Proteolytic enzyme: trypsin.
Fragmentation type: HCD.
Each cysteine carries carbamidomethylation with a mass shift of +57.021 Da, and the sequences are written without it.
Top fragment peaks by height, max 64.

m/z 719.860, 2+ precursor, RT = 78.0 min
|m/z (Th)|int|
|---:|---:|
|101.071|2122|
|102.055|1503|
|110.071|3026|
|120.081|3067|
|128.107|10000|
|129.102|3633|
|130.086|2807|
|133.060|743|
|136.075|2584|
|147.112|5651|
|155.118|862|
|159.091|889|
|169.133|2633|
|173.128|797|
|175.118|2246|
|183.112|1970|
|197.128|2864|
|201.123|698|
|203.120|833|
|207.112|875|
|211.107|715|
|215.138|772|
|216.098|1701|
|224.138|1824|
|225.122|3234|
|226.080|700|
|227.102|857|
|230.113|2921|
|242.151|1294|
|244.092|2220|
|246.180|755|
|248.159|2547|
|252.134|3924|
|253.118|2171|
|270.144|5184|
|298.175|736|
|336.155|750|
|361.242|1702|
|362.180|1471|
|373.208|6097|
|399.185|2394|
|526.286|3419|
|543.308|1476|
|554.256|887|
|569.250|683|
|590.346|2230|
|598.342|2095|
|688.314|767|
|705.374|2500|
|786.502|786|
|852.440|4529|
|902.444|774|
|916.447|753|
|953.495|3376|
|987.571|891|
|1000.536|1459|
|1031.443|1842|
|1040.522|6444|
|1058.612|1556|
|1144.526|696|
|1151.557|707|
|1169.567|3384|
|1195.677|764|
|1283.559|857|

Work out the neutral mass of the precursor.
1437.705 Da, calculated as (m/z − 1.00728) × 2.

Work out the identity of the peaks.
147.112: y1 +K | 248.159: y2 +T | 361.242: y3 +I | 590.346: y5 +TQ | 705.374: y6 +D | 852.440: y7 +F | 953.495: y8 +T | 1040.522: y9 +S | 1169.567: y10 +E | 270.144: b2 +[Acetyl]-LN | 399.185: b3 +E | 129.102: y1-H2O | 130.086: y1-NH3 | 1151.557: y10-H2O | 252.134: b2-H2O | 253.118: b2-NH3 | 569.250: b5-H2O | 128.107: a1 | 242.151: a2 | 197.128: internal IT-H2O | 215.138: internal IT | 216.098: internal NE-CO | 226.080: internal NE-H2O | 230.113: internal TQ | 244.092: internal NE | 336.155: internal STF | 101.071: immonium Q | 102.055: immonium E | 120.081: immonium F

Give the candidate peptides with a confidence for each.
[Acetyl]-LNESTFDTQITK, probability 99%

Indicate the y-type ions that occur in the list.
y1, y2, y3, y5, y6, y7, y8, y9 and y10.

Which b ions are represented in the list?
b2 and b3.